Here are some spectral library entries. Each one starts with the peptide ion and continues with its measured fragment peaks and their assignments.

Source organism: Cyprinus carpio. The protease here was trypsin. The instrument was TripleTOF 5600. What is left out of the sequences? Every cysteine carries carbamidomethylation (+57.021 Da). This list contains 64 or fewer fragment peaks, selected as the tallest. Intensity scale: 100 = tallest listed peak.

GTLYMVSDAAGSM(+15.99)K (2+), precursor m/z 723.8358
129.108	5	?
136.081	5	?
159.076	10	b2
171.079	5	?
197.123	8	?
213.127	5	?
229.080	5	?
230.143	5	?
249.167	8	?
254.147	43	b3-H2O
259.101	8	?
267.115	13	?
272.156	10	b3
277.153	18	internal-LY
374.205	8	?
381.180	10	y3
402.168	8	?
407.221	8	?
408.205	8	?
410.175	8	?
438.199	23	y4
445.240	27	y5-CH4SO
454.233	8	?
509.241	11	y5
516.273	8	y6-CH4SO
516.325	8	?
548.263	16	b5-H2O
554.311	13	?
580.266	13	y6
628.858	9	?
647.333	13	b6-H2O
677.313	9	?
679.343	8	?
695.283	13	?
704.364	8	?
718.332	53	y8-CH4SO
768.441	8	?
779.423	10	?
782.335	69	y8
782.422	8	?
817.397	45	y9-CH4SO
850.359	7	?
881.395	100	y9
939.478	5	?
948.448	75	?
975.477	8	?
988.515	5	?
994.443	5	y10-H2O
1012.429	42	y10
1034.491	5	?
1049.427	5	?
1060.488	5	?
1111.443	3	?
1111.524	18	?
1175.498	29	y11
1234.559	5	?
1361.651	5	?
1515.775	5	?
1758.829	3	?
1780.779	3	?
Certainty: high

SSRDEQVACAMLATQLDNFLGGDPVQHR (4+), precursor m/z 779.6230
120.082	20	Imm-F
175.120	13	y1
212.106	8	y3-NH3^2
215.139	13	?
229.119	8	internal-LD
232.076	9	internal-AC
245.132	8	internal-ML
249.115	7	?
283.141	9	internal-ATQ-H2O
301.148	9	internal-ATQ
312.173	11	y2
343.183	13	?
410.186	8	?
414.217	19	?
417.212	8	internal-MLAT
440.232	9	y3
446.197	11	b4
455.204	8	?
471.301	7	?
490.229	8	internal-LDNF
554.267	7	?
575.234	17	b5
601.261	9	?
634.276	8	?
636.356	100	y5
651.270	8	?
699.381	11	?
703.309	35	b6
720.314	8	?
734.361	15	y13^2
760.370	11	?
763.380	11	?
774.357	19	?
788.341	17	?
802.366	37	b7
845.405	17	a8
856.402	16	?
865.419	45	y8
873.412	26	b8
901.417	15	?
915.491	85	?
942.424	20	?
942.515	13	?
965.959	11	?
978.518	37	y9
1016.457	11	?
1028.589	15	?
1033.416	11	b9
1076.487	24	?
1104.469	26	b10
1111.528	8	?
1125.553	9	?
1126.589	15	?
1165.629	11	?
1222.580	8	y11-NH3
1235.513	19	b11
1236.497	13	?
1239.590	9	?
1239.666	11	?
1354.605	14	?
1354.683	8	?
1467.696	13	?
1579.773	9	?
1815.926	32	?
Certainty: high

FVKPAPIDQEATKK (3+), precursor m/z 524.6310
112.087	22	?
120.077	23	?
129.100	78	?
147.111	22	y1
183.148	33	?
219.144	22	?
230.156	22	?
233.136	22	?
247.146	34	b2
266.124	23	?
275.212	44	y2
320.703	33	?
344.190	34	y6-NH3^2
373.157	33	?
394.245	44	internal-KPAP
409.179	56	?
412.220	33	?
474.773	56	?
494.255	44	?
543.325	79	b5
572.229	33	?
576.342	45	y5
599.328	56	y11^2
612.386	30	?
624.313	33	?
654.385	44	?
663.380	45	y12^2
687.375	79	y6-NH3
715.346	34	?
740.323	33	?
751.401	71	?
753.456	33	b7
788.432	33	?
818.380	22	?
819.425	100	y7
833.407	22	?
850.455	22	?
868.516	43	?
869.531	6	?
901.450	22	?
1029.521	25	?
1029.559	68	y9
1029.572	35	?
1197.660	22	y11
1198.625	22	?
1300.673	11	?
1381.907	11	?
1429.694	11	?
1484.723	11	?
1521.704	12	?
Certainty: high

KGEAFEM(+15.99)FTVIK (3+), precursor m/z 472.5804
102.054	11	Imm-E
120.080	72	Imm-F
129.101	39	y1-H2O
130.048	11	?
130.086	11	y1-NH3
136.076	13	?
147.110	17	?
213.086	20	?
231.115	19	?
231.154	11	?
258.112	13	?
260.195	55	y2
267.118	11	?
274.188	13	?
277.084	17	internal-EM(+15.99)
315.165	15	b3
330.181	26	?
348.155	11	internal-EAF
348.194	13	?
359.271	24	?
368.197	11	b4-H2O
369.205	14	?
373.179	20	?
376.156	11	?
385.224	11	?
386.205	53	b4
399.203	11	?
406.157	11	?
428.269	11	?
460.304	33	?
474.272	37	?
475.288	14	?
477.207	11	?
488.240	17	?
489.183	17	?
497.235	11	?
505.277	37	a5
515.262	29	b5-H2O
516.255	13	?
529.271	11	?
533.270	100	b5
573.327	14	?
575.333	19	?
588.252	11	?
590.299	9	?
607.383	70	y5
616.326	26	?
634.323	15	?
644.281	9	?
644.325	9	y11^2
662.311	83	b6
690.422	35	?
703.376	24	?
745.350	11	b7-CH4SO
754.414	25	y6
773.453	14	?
782.396	10	?
791.333	11	b7-H2O
801.451	11	?
809.345	26	b7
819.441	10	?
865.440	12	y7-H2O
1334.693	13	?
1351.719	13	?
Certainty: high

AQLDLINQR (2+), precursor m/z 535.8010
129.104	5	?
136.074	4	?
175.114	3	?
183.076	8	b2-NH3
197.122	3	?
200.102	15	b2
215.139	3	?
233.102	4	?
242.157	4	?
250.119	19	?
278.112	3	?
303.177	4	y2
313.196	4	?
391.196	5	?
400.193	5	y3-NH3
411.179	4	?
417.217	14	y3
428.219	4	b4
491.282	8	y8-H2O^2
500.277	6	y8^2
513.294	5	?
519.301	4	?
522.288	3	?
530.310	24	y4
562.313	3	?
600.318	4	?
615.314	7	?
616.308	9	?
643.393	46	y5
679.313	13	?
728.381	7	?
729.401	12	?
741.399	4	y6-NH3
758.412	57	y6
768.417	5	b7
792.390	21	?
793.471	3	?
800.500	4	?
871.504	100	y7
902.432	6	?
917.967	2	?
928.578	2	?
940.453	2	?
966.404	2	?
966.471	6	?
977.412	2	?
982.522	12	y8-NH3
1023.460	2	?
Certainty: high